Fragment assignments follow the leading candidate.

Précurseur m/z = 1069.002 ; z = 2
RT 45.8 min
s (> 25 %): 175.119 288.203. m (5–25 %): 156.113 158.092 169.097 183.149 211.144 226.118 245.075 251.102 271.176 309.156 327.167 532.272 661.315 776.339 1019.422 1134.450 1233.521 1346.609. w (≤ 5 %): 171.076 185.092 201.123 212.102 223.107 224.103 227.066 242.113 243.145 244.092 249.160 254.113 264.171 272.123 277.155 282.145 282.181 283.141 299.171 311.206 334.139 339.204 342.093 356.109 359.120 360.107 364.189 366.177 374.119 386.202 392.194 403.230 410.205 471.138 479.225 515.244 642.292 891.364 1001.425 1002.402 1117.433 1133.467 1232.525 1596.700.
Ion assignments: y1 +R 175.12 | y2 +L 288.20 | y3 +D 403.23 | y4 +E 532.27 | y5 +E 661.32 | y6 +D 776.34 | y7 +D 891.36 | y8 +Q 1019.42 | y9 +N[Deamidated] 1134.45 | y10 +V 1233.52 | y11 +L 1346.61 | y13 +SY 1596.70 | b2 +IP 211.14 | b3 +A 282.18 | b4 +G 339.20 | y1-NH3 158.09 | y2-NH3 271.18 | y3-NH3 386.20 | y4-NH3 515.24 | y8-H2O 1001.43 | y8-NH3 1002.40 | y9-NH3 1117.43 | b3-H2O 264.17 | a2 183.15 | a4 311.21 | int PA 169.10 | int SY-CO 223.11 | int PAG 226.12 | int DE-H2O 227.07 | int N[Deamidated]Q 244.09 | int DE 245.08 | int YL-CO 249.16 | int SY 251.10 | int YL 277.16 | int PAGT 327.17 | int DEE-H2O 356.11 | int N[Deamidated]QD 359.12 | int SYL 364.19 | int DEE 374.12
Interpretation: IPAGTTSYLVN[Deamidated]QDDEEDLR (prob. 0.50); or LPAGTTSYLVN[Deamidated]QDDEEDLR (prob. 0.50)
Leucine and isoleucine cannot be told apart here.
Measured neutral mass: 2135.989 Da

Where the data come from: For digestion, trypsin was used. Ion dissociation was performed by HCD.